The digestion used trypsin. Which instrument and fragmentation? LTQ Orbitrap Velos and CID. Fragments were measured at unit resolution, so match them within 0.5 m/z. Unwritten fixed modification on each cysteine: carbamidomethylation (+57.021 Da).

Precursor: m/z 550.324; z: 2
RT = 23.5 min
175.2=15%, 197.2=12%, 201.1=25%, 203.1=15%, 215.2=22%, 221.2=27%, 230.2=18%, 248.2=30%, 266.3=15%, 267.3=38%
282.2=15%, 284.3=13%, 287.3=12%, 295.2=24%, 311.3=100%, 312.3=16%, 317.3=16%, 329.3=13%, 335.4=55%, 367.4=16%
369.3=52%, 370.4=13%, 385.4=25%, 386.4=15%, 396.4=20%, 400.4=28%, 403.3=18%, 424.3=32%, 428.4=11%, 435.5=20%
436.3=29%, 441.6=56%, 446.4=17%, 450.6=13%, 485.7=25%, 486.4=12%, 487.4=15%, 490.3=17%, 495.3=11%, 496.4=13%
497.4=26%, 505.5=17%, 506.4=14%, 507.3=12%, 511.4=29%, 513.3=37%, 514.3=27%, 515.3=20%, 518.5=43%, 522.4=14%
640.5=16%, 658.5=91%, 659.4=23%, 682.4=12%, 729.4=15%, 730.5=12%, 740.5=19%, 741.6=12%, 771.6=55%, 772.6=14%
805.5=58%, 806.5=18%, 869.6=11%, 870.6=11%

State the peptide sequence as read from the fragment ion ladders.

At charge 2+, a precursor m/z of 550.324 gives a neutral mass of 1098.633 Da.

Reading the y ions from the C-terminus, with water plus a proton (19.018) as the start:
y2 287.3: +268.3 = a gap, perhaps H + M
y3 400.4: +113.1 = L/I
y5 658.5: +258.1 = maybe E + E
y6 771.6: +113.1 = L/I
Last y ion to whole peptide (MH+): 328.0 = an open gap

b series (read from the N-terminus; start 1.007, a proton):
b2 201.1: +200.1 = a gap, perhaps A + E, or L/I + S, or T + V
b3 329.3: +128.2 = K/Q

Partial sequence: <gap 200.1>(K/Q)L<gap 258.1>L<gap 268.3>. Mass does not tell L from I, so L stands for either.

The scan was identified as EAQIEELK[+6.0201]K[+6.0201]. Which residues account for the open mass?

200.1: EA, 200.080 by calculation
258.1: EE, 258.085 by calculation
268.3: K[+6.0201]K[+6.0201], 268.230 by calculation
Calculated mass 1098.632 Da; observed 1098.633 Da.

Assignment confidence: secure
Annotated peaks: y(2) = 287.3 | y(3) = 400.4 | y(5) = 658.5 | y(6) = 771.6 | b(2) = 201.1 | b(3) = 329.3 | b(3)-H2O = 311.3 | b(4)-H2O = 424.3 | b(6)-H2O = 682.4 | y(5) 13C = 659.4 | y(6) 13C = 772.6